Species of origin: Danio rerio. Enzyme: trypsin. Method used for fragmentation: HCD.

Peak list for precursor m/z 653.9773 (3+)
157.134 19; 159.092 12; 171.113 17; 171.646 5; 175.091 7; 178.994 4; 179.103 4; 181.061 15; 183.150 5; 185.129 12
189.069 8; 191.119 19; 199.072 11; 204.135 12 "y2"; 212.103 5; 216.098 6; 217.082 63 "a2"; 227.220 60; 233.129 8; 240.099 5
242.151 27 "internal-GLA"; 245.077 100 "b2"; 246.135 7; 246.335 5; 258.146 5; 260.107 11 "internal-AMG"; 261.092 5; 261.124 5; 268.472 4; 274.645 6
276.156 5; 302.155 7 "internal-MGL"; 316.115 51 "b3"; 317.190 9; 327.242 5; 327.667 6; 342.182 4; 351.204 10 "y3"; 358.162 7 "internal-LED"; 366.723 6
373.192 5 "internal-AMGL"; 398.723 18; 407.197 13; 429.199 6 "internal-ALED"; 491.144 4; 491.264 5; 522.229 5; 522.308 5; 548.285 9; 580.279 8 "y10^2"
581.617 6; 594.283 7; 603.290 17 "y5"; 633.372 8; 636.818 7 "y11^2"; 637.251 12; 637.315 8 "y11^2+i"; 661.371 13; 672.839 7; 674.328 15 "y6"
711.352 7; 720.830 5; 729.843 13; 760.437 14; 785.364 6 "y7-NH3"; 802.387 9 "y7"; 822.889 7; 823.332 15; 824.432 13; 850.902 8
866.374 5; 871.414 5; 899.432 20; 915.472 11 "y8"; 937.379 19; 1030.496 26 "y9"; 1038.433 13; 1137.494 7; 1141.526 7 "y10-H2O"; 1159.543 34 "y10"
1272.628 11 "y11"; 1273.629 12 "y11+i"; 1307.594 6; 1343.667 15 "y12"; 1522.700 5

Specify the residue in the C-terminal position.
Lysine, written K.

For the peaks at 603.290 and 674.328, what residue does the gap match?
A difference of 71.038 is observed; it matches alanine (A), residue mass 71.037.

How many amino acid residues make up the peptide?
The peptide is 18 residues long.

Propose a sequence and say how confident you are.
DEAMGLALEDIQAHDFGK
Certainty: very high, 99%

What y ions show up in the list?
y2, y3, y5, y6, y7, y8, y9, y10, y11 and y12.

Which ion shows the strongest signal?
At m/z 245.077 the ion is b2, which denotes the first 2 residues (DE), charge 1+.

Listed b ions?
b2 and b3.

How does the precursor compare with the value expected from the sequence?
Against the calculated m/z of 653.9754, the error is +2.9 ppm.